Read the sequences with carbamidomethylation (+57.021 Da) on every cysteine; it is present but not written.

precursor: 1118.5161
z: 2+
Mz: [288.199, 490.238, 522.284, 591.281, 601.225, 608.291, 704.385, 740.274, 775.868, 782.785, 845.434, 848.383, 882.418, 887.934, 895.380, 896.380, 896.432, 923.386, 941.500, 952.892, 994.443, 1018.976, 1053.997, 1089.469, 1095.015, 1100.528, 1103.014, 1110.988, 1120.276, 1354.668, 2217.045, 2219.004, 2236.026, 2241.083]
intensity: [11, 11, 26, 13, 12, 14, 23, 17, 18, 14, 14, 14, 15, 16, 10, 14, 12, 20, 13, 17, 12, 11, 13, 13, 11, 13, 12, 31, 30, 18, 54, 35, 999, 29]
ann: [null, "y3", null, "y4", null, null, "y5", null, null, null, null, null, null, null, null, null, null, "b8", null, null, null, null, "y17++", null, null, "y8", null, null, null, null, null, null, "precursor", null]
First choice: EADIMEYAVNCHVITWER
Match confidence: fairly confident, 90%
Other candidates: -
Modified residues: only the fixed ones | Chemical formula: C97H146N26O31S2 | Precursor error: +3.9 ppm

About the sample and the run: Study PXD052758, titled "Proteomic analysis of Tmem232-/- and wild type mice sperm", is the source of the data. The specimen is from Mus musculus. The sample: material: sperm from caudal epididymis; time: 8 weeks old; multiplexed genotypes: Tmem232 knockout and wild type. For digestion, trypsin was used. The spectra were recorded on timsTOF Pro. Peaks come from MaxQuant's processed lists, in which most multiply charged fragments are given as 1+.